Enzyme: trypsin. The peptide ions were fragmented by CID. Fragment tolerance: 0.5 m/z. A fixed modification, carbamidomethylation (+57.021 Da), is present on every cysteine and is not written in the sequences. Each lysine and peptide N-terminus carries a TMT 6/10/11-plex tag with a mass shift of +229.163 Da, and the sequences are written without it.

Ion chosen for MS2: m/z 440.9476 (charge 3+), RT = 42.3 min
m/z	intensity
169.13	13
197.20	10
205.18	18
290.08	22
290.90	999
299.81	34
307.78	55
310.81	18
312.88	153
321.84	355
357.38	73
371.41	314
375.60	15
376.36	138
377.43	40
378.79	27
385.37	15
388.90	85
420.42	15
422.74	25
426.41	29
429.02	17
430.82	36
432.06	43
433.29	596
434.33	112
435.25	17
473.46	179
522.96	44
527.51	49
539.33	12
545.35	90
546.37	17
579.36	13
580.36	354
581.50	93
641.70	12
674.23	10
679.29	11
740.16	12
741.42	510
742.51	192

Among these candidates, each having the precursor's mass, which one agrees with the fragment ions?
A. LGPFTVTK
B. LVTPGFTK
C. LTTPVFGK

C.

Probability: 99%
Fragment assignments: 290.90 y3++, 312.88 b4-H2O++, 321.84 b4++, 371.41 b5++, 376.36 y1, 377.43 y1 isotope, 388.90 y5++, 426.41 b2-H2O, 433.29 y2, 434.33 y2 isotope, 473.46 b7++, 545.35 b3, 546.37 b3 isotope, 580.36 y3, 581.50 y3 isotope, 741.42 b5, 742.51 b5 isotope